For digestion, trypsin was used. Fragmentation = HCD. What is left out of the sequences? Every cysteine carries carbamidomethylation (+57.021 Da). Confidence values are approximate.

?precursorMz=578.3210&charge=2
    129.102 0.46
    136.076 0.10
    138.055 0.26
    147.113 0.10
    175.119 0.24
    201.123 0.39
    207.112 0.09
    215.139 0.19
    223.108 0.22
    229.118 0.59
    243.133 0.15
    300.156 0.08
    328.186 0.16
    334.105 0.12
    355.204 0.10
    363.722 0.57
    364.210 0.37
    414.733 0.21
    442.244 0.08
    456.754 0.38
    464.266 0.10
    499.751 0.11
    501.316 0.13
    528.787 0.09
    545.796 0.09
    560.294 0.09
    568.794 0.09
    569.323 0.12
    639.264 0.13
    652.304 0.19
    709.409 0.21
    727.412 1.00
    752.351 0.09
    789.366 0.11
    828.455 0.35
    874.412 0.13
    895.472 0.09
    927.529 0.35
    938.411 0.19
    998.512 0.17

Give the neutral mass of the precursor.
The m/z less the proton mass (1.00728), all multiplied by 2, is 1154.627 Da.

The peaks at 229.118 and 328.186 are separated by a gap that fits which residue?
The two peaks differ by 99.068; this matches valine (V), residue mass 99.068.

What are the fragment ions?
y1 175.12
y4 501.32
y6 727.41
y6^2 364.21
y7 828.46
y7^2 414.73
y8 927.53
y8^2 464.27
y9^2 528.79
b2 229.12
b3 328.19
y3-H2O 355.20
a2 201.12
parent-H2O^2 569.32

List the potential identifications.
VEVTPEKTPR
Match probability: 99%
Likely also present: AM(ox)DALSEM(ox)EK [z=2] - y1 147.11, b3 334.11, y5 639.26, y6 752.35, y8 938.41